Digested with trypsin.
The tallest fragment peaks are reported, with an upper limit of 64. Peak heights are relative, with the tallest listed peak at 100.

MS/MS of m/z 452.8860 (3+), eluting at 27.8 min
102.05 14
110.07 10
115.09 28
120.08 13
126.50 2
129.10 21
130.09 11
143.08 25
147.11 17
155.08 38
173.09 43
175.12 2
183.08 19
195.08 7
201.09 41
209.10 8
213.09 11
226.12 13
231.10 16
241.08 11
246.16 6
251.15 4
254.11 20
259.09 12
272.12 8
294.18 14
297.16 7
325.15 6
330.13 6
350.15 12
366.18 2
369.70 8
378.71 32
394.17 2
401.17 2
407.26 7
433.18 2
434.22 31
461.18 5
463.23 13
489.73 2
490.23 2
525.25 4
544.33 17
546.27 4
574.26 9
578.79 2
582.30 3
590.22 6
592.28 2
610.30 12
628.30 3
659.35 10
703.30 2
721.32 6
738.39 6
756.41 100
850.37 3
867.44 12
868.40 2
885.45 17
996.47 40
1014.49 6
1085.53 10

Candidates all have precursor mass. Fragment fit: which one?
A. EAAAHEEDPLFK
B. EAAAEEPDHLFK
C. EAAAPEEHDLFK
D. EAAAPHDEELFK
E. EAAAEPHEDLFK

It's B: EAAAEEPDHLFK.

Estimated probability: 99%
Peak assignments:
110.07 → imm. H
115.09 → AA-CO internal
120.08 → imm. F
129.10 → y1-H2O
130.09 → y1-NH3
143.08 → AA internal
147.11 → y1
173.09 → a2
183.08 → b2-H2O
201.09 → b2
213.09 → PD internal
231.10 → EE-CO internal
241.08 → EE-H2O internal
251.15 → HL internal
254.11 → b3-H2O
259.09 → EE internal
272.12 → b3
294.18 → y2
325.15 → b4-H2O
330.13 → AEE internal
350.15 → PDH internal
366.18 → DHL internal
369.70 → y6-H2O++
378.71 → y6++
401.17 → AAEE internal
407.26 → y3
434.22 → y7-H2O++
463.23 → PDHL internal
544.33 → y4
578.79 → y10++
610.30 → PDHLF internal
659.35 → y5
738.39 → y6-H2O
756.41 → y6
867.44 → y7-H2O
885.45 → y7
996.47 → y8-H2O
1014.49 → y8
1085.53 → y9